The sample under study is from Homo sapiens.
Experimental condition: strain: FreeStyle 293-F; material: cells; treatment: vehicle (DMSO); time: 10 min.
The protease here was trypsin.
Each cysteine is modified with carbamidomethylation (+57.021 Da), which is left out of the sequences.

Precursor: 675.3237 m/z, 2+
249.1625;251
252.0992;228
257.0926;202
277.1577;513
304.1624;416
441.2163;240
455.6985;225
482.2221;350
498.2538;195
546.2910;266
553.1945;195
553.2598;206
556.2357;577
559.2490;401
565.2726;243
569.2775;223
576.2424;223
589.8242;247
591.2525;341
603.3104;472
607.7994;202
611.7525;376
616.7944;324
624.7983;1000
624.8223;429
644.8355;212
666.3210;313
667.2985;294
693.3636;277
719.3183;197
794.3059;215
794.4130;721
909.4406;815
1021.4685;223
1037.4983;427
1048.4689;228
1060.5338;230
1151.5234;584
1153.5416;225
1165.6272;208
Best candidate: TPNQDTEFLER - 0.99
Molecular formula: C57H88N16O22 | Monoisotopic mass: 1348.6259 Da | Precursor error: +5.1 ppm | Share of listed intensity explained: 40% | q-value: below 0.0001 | Species: Homo sapiens | Precursor neutral mass: 1348.633 Da
Interpreted peaks: y2+ (304.1624) | b4+ (441.2163) | b5+ (556.2357) | y10++ (624.7983) | parent-H2O++ (666.3210) | y5+ (693.3636) | y6+ (794.4130) | y7+ (909.4406) | y8+ (1037.4983) | y9+ (1151.5234)